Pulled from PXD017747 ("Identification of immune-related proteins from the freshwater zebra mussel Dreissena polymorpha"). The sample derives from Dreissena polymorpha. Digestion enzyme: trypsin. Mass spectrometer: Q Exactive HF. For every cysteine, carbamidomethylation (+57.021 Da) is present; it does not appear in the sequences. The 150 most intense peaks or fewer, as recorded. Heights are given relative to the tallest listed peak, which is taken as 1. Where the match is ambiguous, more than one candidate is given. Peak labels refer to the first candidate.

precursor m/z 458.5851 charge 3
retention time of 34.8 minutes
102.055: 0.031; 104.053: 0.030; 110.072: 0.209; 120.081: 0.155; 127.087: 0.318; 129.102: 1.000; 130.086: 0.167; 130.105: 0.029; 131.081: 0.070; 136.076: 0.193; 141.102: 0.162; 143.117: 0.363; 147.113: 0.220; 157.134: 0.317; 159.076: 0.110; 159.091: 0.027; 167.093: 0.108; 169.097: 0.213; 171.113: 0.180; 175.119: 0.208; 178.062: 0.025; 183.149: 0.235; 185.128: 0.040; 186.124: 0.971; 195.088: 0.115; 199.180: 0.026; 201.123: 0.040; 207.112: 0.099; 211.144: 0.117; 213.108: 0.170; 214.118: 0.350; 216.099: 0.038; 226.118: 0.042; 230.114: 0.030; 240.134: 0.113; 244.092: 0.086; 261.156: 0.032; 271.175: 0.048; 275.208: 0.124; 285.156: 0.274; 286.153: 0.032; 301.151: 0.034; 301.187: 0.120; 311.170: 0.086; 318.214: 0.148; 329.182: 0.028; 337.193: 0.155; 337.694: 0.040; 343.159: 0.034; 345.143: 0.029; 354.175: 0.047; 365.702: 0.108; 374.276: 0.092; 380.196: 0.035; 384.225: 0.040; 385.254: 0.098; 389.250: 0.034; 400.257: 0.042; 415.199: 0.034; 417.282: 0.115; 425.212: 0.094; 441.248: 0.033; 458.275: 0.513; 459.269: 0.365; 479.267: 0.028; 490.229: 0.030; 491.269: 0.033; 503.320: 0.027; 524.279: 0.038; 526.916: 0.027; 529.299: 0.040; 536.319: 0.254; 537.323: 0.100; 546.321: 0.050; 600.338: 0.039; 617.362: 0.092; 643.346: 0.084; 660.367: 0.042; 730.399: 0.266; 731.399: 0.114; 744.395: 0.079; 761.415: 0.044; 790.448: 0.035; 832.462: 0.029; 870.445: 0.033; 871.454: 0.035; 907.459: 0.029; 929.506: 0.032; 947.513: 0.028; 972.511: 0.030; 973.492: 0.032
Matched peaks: y1 = 147.113, y2 = 318.214, y3 = 417.282, y4 = 546.321, y5 = 660.367, y6 = 761.415, b2 = 214.118, b3 = 285.156, b4 = 384.225, y1-18 = 129.102, y1-17 = 130.086, y2-17 = 301.187, y3-17 = 400.257, y4-17 = 529.299, y5-17 = 643.346, y6-17 = 744.395, y9-18 = 972.511, y9-17 = 973.492, b6-18 = 524.279, a2 = 186.124, int(SAA) = 230.114, int(AVSA) = 329.182, int(NEV) = 343.159, int(TNE) = 345.143, E immonium = 102.055, y1-18 iso1 = 130.105
Proposed peptides:
- NVAVSAATNEVK[+43.0058]K (90%)
Precursor mass error: +1.8 ppm
Explained intensity: 37%
Cleavages seen: 9 of 12
From protein: Uncharacterized protein (DPMN_145644, A0A9D4J1D9)
Residues: 44-56
Precursor neutral mass: 1372.733 Da